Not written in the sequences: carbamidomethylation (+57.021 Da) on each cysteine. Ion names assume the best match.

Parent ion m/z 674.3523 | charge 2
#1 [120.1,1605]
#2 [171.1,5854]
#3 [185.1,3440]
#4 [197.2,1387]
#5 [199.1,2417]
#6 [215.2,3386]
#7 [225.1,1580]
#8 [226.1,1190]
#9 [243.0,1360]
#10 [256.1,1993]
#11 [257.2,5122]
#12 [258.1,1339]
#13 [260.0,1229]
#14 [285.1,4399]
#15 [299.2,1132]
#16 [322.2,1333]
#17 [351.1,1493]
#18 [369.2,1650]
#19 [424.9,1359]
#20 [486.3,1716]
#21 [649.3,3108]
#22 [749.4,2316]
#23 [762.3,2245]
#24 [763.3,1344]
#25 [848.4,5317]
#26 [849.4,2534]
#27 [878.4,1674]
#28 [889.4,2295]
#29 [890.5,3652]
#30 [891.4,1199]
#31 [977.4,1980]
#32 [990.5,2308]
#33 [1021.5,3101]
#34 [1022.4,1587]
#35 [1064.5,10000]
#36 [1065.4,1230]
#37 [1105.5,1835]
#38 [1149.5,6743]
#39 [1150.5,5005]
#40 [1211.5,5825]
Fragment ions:
171.1  a2
185.1  y1
199.1  b2
256.1  b3
299.2  a4
486.3  y4
649.3  y5
762.3  y6
763.3  y6 iso1
890.5  y7
891.4  y7 iso1
1021.5  y8
1022.4  y8 iso1
1149.5  y10
1150.5  y10 iso1
Putative peptide: VVGAMQLYSVDR(+10.01), 0.99
Chemical formula: C52[13C]6H96N12[15N]4O18S
Monoisotopic mass: 1346.6892 Da
Precursor error: +0.6 ppm
Observed mass: 1346.690 Da

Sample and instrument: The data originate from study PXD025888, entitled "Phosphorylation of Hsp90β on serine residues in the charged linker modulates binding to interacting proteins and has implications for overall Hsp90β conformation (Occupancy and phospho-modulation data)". Organism of origin: Homo sapiens. Acquisition instrument: Orbitrap Fusion. Low-resolution MS/MS; allow 0.5 m/z on fragment masses.